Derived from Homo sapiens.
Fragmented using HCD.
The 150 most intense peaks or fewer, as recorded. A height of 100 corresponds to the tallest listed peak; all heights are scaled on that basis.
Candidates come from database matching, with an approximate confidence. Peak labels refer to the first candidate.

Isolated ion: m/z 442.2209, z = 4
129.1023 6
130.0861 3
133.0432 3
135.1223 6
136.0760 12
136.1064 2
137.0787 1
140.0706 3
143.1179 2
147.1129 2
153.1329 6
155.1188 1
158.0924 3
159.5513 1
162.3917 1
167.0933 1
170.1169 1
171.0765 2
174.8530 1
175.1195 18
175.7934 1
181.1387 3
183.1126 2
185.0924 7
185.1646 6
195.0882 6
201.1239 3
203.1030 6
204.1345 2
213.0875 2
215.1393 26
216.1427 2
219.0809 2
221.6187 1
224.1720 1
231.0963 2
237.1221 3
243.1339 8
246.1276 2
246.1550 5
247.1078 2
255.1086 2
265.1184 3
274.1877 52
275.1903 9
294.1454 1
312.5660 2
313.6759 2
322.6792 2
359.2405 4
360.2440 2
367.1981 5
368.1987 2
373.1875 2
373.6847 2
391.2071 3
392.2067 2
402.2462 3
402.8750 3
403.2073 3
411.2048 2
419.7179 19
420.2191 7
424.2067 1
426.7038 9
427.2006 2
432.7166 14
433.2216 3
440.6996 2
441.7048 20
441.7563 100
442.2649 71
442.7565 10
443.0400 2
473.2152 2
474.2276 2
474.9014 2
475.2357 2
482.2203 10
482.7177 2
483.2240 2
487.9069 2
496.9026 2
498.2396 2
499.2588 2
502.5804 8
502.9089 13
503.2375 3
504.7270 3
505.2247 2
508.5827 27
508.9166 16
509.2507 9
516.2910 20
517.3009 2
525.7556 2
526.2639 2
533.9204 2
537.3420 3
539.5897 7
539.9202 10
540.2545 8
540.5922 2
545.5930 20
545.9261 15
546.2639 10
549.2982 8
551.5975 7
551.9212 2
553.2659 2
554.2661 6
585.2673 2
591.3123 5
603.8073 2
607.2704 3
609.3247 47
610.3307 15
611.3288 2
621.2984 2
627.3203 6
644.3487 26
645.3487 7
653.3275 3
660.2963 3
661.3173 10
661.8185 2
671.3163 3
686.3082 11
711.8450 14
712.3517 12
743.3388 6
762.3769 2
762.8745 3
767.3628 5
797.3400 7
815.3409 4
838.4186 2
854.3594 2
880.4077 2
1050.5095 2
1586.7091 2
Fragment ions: y1 +R = 175.12, y3 +NL = 402.25, y4 +N = 516.29, y5 +Q = 644.35, y5 2+ = 322.68, y6 2+ +H = 391.21, y7 2+ +G = 419.72, y9 +PD = 1050.51, y9 2+ = 525.76, y10 2+ +R = 603.81, y10 3+ = 402.88, y11 2+ +D = 661.32, y12 2+ +T = 711.85, y12 3+ = 474.90, y13 2+ +T = 762.38, y13 3+ = 508.58, y14 3+ +E = 551.60, b2 +LE = 243.13, y1-NH3 = 158.09, y4-NH3 = 499.26, y5-NH3 = 627.32, y7-NH3 2+ = 411.20, a2 = 215.14, internal-TTDR = 474.23, a2 13C = 216.14, y10 3+ 13C = 403.21, y7 2+ 13C = 420.22, y12 3+ 13C = 475.24, y13 3+ 13C = 508.92, y13 3+ 13C2 = 509.25, y5 13C = 645.35, y11 2+ 13C = 661.82, y12 2+ 13C = 712.35, y13 2+ 13C = 762.87
Candidate sequences: {"LETTDRPDGHQNNLR": "high"}
Modified residues: none | Chemical formula: C71H116N26O27 | Theoretical neutral mass: 1764.8503 Da | Error: +2.4 ppm | Matched intensity: 28% | From protein: Importin subunit beta-1 (KPNB1, Q14974) | Protein positions: 511-525 | Neutral mass: 1764.854 Da